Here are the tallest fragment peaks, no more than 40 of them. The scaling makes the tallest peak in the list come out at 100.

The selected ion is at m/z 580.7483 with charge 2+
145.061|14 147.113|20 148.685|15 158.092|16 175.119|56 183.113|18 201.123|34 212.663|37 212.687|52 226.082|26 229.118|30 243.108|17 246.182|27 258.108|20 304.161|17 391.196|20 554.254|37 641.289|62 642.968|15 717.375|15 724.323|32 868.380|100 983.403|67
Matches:
#1 LDGSM(+15.99)SYSER: 99%
Modifications: oxidation on M5; Monoisotopic mass: 1159.4816 Da; Bonds covered: 6 of 9; Organism: Homo sapiens; Order taken from the database: L1-D2, G3-M5
Fragment ions:
158.092: y1-NH3+
175.119: y1+
201.123: a2+
229.118: b2+
304.161: y2+
391.196: y3+
554.254: y4+
641.289: y5+
724.323: y6-CH4SO+
868.380: y8-CH4SO+
983.403: y9-CH4SO+

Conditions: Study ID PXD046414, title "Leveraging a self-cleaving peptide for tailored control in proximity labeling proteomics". Taxonomy: Homo sapiens. Experimental condition: material: cells; extract: streptavidin pull-down of biotinylated proteins. Proteins were subjected to digestion with trypsin. Acquired on Q Exactive HF. These are deconvoluted peaks, so an ion of higher charge, the precursor included, can appear at its 1+ m/z.